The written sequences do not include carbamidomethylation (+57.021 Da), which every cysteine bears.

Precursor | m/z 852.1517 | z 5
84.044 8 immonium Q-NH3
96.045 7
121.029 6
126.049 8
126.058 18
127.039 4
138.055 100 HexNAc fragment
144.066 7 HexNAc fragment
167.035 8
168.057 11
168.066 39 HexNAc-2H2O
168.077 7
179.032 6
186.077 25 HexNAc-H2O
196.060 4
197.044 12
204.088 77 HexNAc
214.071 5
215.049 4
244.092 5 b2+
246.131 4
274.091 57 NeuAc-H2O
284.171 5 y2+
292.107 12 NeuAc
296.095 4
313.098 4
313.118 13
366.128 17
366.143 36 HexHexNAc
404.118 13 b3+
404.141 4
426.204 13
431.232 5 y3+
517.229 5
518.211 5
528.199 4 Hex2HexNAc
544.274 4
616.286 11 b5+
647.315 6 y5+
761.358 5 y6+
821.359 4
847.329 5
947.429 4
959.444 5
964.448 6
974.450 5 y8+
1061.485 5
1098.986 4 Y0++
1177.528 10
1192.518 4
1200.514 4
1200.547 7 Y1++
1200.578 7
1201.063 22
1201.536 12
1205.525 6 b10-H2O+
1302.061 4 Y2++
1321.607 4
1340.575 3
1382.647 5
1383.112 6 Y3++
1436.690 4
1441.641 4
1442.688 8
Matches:
1) DQCIVDDITYNVNDTFHK, glycosylated (about 2060 Da of glycan, composition uncertain) - good
Measured neutral mass: 4255.722 Da

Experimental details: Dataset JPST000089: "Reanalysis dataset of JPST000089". Species sampled: Homo sapiens. Conditions of this sample: strain: TIG-120; material: dermal fibroblast cells. Digest: trypsin. Instrument for these spectra: TripleTOF 5600.